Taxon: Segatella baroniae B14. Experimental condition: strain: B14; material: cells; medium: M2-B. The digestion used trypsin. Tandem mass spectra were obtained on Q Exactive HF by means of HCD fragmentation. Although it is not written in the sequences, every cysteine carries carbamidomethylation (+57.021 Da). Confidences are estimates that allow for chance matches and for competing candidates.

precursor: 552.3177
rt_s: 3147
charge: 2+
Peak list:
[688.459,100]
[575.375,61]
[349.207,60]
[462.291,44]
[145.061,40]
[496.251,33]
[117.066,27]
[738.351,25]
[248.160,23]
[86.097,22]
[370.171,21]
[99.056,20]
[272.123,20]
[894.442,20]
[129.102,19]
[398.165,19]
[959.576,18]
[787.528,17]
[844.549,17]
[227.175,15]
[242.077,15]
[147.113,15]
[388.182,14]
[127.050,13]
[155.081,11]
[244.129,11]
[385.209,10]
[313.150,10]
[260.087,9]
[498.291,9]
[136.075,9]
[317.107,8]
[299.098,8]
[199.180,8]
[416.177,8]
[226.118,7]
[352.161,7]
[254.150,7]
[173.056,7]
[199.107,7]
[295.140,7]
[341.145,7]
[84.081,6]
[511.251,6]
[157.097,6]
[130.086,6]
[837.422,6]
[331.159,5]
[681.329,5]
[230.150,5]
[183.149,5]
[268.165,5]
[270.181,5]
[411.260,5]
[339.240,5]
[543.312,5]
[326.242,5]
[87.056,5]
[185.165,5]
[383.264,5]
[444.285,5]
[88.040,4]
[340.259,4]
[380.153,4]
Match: GSN(+0.98)GVILITTK
Chance of being right: 50%
Next best: GSN(+0.98)GVIIITTK (prob. 50%)
Leucine and isoleucine cannot be told apart here.
Measured neutral mass: 1102.621 Da
Peaks accounted for (first sequence):
- 84.081: Imm-K-17
- 86.097: Imm-L/I
- 117.066: a2
- 127.050: b2-18
- 129.102: y1-18
- 130.086: y1-17
- 145.061: b2
- 147.113: y1
- 157.097: int(GV)
- 173.056: int(N(+0.98)G)
- 199.180: int(IL-28)
- 227.175: int(IL)
- 230.150: y2-18
- 242.077: b3-18
- 248.160: y2
- 260.087: b3
- 270.181: int(GVI)
- 272.123: int(N(+0.98)GV)
- 299.098: b4-18
- 317.107: b4
- 326.242: int(VIL)
- 340.259: int(ILI)
- 349.207: y3
- 383.264: int(GVIL)
- 385.209: int(N(+0.98)GVI)
- 388.182: a5
- 398.165: b5-18
- 416.177: b5
- 444.285: y4-18
- 462.291: y4
- 511.251: b6-18
- 543.312: precursor-18^2+
- 575.375: y5
- 688.459: y6
- 787.528: y7
- 844.549: y8
- 959.576: y9